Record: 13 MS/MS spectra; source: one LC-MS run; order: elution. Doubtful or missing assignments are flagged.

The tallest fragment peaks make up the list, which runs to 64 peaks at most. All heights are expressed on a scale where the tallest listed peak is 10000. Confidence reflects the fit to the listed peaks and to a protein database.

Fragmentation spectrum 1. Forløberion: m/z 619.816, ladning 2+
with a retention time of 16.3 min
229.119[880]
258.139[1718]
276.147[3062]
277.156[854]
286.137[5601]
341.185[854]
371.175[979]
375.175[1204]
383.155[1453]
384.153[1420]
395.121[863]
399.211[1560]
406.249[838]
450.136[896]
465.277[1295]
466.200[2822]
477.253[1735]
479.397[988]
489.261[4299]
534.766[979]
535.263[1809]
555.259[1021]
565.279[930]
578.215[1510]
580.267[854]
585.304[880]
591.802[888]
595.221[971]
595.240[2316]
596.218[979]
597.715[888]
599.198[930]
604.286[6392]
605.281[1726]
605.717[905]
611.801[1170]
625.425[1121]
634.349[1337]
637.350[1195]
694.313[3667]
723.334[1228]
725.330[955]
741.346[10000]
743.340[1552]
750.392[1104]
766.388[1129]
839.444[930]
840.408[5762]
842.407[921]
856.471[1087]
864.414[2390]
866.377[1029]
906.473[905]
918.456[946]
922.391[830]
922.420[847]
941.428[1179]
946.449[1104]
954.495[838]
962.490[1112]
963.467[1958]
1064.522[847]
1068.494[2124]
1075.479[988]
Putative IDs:
* GIDLVHDNVEK (99%)
Cleavages seen: 8 of 10 | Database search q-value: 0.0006
Explained peaks:
a3	258.139
b3	286.137
y6 2+	371.175
int(VHDN)	466.200
y8 2+	477.253
y4	489.261
y9 2+	534.766
y5	604.286
y6-H2O	723.334
y6	741.346
y7	840.408
b8	864.414
b9-NH3	946.449
b9	963.467
b10-NH3	1075.479

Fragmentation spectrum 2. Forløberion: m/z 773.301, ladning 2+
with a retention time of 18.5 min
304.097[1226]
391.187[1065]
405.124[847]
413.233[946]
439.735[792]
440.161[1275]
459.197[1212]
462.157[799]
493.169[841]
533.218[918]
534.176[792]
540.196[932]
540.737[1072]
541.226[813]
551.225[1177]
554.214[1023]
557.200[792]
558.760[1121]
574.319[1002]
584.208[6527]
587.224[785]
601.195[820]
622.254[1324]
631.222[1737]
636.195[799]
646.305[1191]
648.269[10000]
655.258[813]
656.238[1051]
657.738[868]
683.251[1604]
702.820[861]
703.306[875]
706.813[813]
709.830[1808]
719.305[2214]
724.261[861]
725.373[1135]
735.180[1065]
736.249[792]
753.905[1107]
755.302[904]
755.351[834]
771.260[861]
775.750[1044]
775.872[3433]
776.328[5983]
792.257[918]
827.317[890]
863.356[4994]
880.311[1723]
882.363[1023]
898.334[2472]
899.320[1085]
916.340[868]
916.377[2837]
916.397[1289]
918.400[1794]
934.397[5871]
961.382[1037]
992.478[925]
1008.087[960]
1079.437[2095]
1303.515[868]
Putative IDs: none found

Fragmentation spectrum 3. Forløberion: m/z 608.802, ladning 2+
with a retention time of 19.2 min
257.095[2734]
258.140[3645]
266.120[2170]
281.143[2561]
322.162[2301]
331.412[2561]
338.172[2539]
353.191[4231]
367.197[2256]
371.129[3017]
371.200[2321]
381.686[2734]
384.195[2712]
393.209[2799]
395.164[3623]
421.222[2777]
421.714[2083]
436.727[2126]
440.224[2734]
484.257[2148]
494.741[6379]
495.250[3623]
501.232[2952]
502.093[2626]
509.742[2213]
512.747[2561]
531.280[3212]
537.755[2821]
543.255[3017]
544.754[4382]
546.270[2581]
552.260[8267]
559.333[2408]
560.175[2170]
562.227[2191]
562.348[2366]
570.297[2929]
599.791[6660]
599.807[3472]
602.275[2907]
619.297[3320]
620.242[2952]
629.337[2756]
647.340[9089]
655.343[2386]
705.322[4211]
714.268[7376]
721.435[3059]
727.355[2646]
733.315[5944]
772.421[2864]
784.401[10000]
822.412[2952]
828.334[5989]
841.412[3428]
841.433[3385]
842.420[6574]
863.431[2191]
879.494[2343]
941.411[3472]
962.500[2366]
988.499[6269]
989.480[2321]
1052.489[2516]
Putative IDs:
* LDFGHYISHK (99%)
Cleavages seen: 7 of 9 | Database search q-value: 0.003
Explained peaks:
y3-H2O	353.191
y3	371.200
y6-NH3 2+	384.195
y7 2+	421.222
y8 2+	494.741
y9-H2O 2+	543.255
y9 2+	552.260
parent-H2O 2+	599.807
y5-H2O	629.337
y5	647.340
b6	733.315
y6	784.401
y7	841.433
y8	988.499
b9-H2O	1052.489

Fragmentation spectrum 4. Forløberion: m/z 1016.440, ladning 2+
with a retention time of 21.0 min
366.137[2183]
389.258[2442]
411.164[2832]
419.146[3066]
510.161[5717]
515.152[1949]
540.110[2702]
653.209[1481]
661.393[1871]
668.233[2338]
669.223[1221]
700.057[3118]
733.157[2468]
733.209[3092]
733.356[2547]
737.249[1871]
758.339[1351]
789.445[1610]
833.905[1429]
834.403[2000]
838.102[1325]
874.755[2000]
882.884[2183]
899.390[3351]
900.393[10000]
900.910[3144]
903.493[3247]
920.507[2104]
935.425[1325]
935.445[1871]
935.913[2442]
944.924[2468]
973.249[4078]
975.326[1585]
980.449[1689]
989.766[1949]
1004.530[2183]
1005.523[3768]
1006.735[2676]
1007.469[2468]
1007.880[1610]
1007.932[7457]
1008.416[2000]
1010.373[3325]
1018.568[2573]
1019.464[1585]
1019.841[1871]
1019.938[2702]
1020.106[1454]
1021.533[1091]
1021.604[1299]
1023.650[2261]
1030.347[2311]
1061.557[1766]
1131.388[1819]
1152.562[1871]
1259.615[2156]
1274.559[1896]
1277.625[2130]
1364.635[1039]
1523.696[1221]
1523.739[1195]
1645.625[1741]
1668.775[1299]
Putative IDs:
* YAC[Carbamidomethyl]N[Deamidated]GTSSEGTDQATVTLR (95%)
Cleavages seen: 8 of 18 | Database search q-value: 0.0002
Explained peaks:
b4	510.161
b6	668.233
y14 2+	733.356
b7-H2O	737.249
y17 2+	899.390
y8	903.493
y9	1004.530
parent-NH3 2+	1007.932
y10	1061.557
y12-H2O	1259.615
y12	1277.625
y13	1364.635

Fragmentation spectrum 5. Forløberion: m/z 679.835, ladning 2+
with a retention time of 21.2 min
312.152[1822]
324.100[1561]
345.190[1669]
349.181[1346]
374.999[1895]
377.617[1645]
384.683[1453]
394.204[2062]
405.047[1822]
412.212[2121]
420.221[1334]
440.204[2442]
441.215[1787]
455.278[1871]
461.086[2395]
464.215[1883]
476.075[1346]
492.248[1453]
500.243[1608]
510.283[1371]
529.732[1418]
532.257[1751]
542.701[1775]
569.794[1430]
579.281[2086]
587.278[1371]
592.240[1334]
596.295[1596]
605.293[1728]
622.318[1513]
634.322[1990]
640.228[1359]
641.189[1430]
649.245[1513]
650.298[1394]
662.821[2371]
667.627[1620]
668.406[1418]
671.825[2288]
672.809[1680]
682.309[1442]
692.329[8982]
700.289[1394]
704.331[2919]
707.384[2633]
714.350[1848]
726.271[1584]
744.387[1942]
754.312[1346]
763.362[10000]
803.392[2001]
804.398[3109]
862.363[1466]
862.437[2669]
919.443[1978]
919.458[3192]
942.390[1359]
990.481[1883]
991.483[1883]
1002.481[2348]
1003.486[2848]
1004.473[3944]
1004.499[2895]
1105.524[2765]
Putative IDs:
* GPVDAGVASGQSWK (99%)
Cleavages seen: 8 of 13 | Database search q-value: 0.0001
Explained peaks:
int(PVD)	312.152
a5	412.212
y3	420.221
b5	440.204
y5-H2O	587.278
b7	596.295
y5	605.293
y6	692.329
y7	763.362
y8	862.437
y9	919.458
y10	990.481
y10 isotope	991.483
y11	1105.524

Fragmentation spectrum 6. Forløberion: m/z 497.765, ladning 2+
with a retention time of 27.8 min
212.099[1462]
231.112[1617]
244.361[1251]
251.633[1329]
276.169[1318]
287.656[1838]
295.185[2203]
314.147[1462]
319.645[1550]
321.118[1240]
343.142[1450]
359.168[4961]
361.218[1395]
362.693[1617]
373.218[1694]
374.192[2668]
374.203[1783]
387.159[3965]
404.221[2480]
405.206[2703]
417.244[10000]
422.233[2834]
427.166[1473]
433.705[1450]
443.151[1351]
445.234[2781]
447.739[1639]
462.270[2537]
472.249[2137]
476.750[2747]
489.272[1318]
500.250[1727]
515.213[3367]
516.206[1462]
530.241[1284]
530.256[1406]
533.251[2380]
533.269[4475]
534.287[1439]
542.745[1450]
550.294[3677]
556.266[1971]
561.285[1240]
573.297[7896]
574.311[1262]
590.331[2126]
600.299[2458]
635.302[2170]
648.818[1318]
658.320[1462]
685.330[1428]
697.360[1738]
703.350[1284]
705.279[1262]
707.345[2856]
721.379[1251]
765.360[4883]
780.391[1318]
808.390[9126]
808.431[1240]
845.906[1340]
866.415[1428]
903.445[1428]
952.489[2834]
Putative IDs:
* TIT[Dehydrated]FQQFK (75%)
* T[Dehydrated]ITFQQFK (15%)
The peaks do not settle the modification site.
Explained peaks for the leading candidate:
y2-H2O	276.169
y3-NH3	405.206
a4	417.244
y3	422.233
b4	445.234
y4-NH3	533.269
y4	550.294
b5-NH3	556.266
b5	573.297
y5	697.360
y6	780.391

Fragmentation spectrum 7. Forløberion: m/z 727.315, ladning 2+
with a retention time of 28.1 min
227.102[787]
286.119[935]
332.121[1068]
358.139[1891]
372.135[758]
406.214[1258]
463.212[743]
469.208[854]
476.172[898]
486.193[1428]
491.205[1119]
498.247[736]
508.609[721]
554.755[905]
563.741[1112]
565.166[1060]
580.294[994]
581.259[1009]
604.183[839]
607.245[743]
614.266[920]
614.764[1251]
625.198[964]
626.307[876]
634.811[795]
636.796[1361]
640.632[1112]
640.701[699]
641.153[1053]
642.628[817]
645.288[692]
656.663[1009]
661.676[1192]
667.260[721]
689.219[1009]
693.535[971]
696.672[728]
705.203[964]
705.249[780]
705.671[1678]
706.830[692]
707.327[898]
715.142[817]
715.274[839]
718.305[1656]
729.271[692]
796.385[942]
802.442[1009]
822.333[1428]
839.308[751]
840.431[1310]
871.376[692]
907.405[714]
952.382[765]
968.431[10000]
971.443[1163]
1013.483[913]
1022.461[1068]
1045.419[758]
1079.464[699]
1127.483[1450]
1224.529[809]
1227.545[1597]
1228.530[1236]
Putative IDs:
* PEMQPTYEMAEK (55%)
Explained peaks:
b2	227.102
int(EMA)	332.121
b3	358.139
b4	486.193
int(PTYE)	491.205
y10 2+	614.266
y10 2+ isotope	614.764
b6-NH3	667.260
parent-H2O 2+	718.305
y7	871.376
y8	968.431
y9-NH3	1079.464
y10	1227.545

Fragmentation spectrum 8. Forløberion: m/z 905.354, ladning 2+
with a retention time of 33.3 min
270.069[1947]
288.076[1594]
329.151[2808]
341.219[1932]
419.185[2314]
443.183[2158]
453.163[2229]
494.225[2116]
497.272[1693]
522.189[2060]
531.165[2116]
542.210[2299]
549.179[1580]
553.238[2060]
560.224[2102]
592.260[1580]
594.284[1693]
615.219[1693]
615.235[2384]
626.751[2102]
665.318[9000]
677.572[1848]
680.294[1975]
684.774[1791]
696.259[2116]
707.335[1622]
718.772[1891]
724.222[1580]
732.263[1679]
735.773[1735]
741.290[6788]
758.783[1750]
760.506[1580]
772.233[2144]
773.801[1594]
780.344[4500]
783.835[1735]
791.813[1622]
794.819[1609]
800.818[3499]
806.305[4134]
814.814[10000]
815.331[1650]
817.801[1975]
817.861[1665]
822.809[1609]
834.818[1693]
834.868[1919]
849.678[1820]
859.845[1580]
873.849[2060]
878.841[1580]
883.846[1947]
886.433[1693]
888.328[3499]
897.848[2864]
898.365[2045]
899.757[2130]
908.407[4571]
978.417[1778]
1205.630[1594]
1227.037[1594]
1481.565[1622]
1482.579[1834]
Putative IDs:
* ADEHVIDQGDDGDNFY (90%)
Cleavages seen: 9 of 15 | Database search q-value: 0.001
Explained peaks:
y3	443.183
b4	453.163
y5	615.235
b12 2+	626.751
b6	665.318
b14 2+	741.290
b7	780.344
b15-NH3 2+	806.305
b15 2+	814.814
b8	908.407
b14	1481.565
b14 isotope	1482.579

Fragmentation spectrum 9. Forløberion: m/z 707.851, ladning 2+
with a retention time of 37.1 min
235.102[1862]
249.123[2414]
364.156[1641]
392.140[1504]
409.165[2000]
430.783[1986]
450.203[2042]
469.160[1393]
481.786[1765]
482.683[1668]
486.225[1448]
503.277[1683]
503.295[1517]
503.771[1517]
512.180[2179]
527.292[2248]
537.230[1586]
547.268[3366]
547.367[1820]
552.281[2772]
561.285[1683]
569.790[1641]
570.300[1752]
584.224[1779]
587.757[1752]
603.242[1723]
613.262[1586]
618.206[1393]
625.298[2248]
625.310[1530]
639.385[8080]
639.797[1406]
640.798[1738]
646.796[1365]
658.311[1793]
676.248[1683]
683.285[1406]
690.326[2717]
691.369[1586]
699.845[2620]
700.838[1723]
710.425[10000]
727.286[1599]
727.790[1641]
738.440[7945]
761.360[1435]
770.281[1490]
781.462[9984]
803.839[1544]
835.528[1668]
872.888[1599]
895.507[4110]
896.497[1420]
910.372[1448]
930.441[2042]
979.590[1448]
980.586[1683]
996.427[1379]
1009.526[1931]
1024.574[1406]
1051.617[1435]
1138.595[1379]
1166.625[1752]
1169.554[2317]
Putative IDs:
* FEDQNAATHLIR (99%)
Cleavages seen: 6 of 11 | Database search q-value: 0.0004
Explained peaks:
a2	249.123
a3	364.156
b3	392.140
y9-H2O 2+	503.277
y9-NH3 2+	503.771
y10-NH3 2+	561.285
y10 2+	569.790
y11-H2O 2+	625.310
y5	639.385
y6	710.425
y7	781.462
y8	895.507
b9-H2O	996.427
y10	1138.595

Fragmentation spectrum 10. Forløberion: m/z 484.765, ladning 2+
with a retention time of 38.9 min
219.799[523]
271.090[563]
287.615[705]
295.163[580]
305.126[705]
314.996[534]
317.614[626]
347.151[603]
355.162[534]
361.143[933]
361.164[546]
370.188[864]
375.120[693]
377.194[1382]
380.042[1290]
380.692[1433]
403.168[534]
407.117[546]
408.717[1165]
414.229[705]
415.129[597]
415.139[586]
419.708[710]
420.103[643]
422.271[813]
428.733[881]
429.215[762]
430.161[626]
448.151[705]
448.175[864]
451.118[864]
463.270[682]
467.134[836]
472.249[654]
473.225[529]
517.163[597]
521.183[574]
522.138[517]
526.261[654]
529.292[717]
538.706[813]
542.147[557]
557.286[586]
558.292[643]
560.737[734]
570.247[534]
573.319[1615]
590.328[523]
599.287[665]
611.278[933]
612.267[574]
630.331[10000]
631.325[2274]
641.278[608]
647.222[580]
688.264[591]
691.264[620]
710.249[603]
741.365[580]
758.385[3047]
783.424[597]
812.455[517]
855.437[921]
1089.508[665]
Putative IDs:
* LPQGPVAMR (99%)
Cleavages seen: 5 of 8 | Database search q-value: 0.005
Explained peaks:
y3	377.194
y8-NH3 2+	419.708
y5	573.319
y6	630.331
y7-NH3	741.365
y7	758.385
y8	855.437

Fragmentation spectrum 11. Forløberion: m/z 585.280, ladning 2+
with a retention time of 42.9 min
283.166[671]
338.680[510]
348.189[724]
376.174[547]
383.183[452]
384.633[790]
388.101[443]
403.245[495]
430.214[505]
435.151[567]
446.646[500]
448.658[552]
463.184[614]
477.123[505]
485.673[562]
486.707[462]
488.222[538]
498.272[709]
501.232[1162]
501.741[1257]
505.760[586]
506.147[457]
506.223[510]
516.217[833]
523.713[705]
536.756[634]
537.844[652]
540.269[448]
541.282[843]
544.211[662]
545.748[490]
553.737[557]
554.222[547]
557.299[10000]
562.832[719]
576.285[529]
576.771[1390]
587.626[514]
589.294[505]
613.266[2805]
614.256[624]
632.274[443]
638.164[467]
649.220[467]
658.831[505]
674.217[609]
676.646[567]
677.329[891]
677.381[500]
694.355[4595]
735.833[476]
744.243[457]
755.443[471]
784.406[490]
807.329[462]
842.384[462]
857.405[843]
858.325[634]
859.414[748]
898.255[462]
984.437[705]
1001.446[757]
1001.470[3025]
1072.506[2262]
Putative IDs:
* PAGSYHPVGER (80%)
Explained peaks:
y6-H2O 2+	338.680
y10 2+	536.756
y5-NH3	540.269
y5	557.299
parent-NH3 2+	576.771
b6	613.266
y6-NH3	677.329
y6	694.355
y9-NH3	984.437
y9	1001.470
y10	1072.506

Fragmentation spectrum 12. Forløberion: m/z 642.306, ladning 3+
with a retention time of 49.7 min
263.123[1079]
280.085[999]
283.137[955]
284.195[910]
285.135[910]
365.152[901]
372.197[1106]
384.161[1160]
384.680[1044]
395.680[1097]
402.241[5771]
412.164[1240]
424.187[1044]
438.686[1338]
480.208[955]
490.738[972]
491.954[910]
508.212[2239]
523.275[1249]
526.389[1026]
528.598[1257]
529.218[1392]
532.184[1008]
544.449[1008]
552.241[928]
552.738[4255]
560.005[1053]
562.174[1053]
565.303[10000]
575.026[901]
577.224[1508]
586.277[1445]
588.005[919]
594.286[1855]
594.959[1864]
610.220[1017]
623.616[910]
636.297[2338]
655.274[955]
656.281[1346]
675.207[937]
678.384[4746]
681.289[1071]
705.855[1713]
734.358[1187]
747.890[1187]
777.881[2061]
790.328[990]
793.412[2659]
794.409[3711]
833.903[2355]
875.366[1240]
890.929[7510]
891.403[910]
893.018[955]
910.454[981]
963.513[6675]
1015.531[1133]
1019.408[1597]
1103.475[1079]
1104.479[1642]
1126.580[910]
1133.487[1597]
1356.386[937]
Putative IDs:
* GSPESGHFYGLDLYGGLR (99%)
Cleavages seen: 11 of 17 | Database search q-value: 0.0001
Explained peaks:
y4	402.241
int(PESGH)	508.212
y5	565.303
y16 3+	594.286
parent-H2O 3+	636.297
int(PESGHF)	655.274
y6	678.384
y12 2+	705.855
y13 2+	734.358
y14 2+	777.881
y7	793.412
y16 2+	890.929
y9	963.513
b10	1019.408
y10	1126.580

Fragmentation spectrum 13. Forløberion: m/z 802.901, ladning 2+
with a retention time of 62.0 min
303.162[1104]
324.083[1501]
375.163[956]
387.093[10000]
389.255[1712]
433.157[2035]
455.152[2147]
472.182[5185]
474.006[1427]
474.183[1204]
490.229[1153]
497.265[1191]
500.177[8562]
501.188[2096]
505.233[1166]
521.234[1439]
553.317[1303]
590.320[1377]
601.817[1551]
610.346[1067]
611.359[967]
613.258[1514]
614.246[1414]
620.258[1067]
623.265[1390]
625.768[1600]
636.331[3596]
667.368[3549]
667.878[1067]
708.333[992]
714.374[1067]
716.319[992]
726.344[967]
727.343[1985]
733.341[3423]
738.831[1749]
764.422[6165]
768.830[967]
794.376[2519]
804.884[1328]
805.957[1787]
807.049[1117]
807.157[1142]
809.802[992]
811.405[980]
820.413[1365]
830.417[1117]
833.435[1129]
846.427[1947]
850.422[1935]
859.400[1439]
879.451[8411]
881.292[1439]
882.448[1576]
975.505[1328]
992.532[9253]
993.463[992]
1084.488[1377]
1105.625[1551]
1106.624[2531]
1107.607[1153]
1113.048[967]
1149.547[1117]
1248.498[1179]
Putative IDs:
* C[Pyro-carbamidomethyl]ENLLLDKDFNIK (40%)
Explained peaks:
b3	387.093
a4	472.182
int(DFNI)	490.229
b4	500.177
int(KDFN)	505.233
y9 2+	553.317
b5	613.258
y5	636.331
b6-H2O	708.333
b6	726.344
y6	764.422
parent-NH3 2+	794.376
y7	879.451
y8-NH3	975.505
y8	992.532
b9	1084.488
y9	1105.625

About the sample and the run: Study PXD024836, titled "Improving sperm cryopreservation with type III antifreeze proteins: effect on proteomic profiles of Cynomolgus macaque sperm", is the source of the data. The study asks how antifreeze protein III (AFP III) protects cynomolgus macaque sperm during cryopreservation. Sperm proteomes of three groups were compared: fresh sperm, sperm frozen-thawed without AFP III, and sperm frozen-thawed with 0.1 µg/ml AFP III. Experimental condition: organism: Macaca fascicularis; material: sperm. Protease: trypsin. What were the spectra measured on? timsTOF Pro.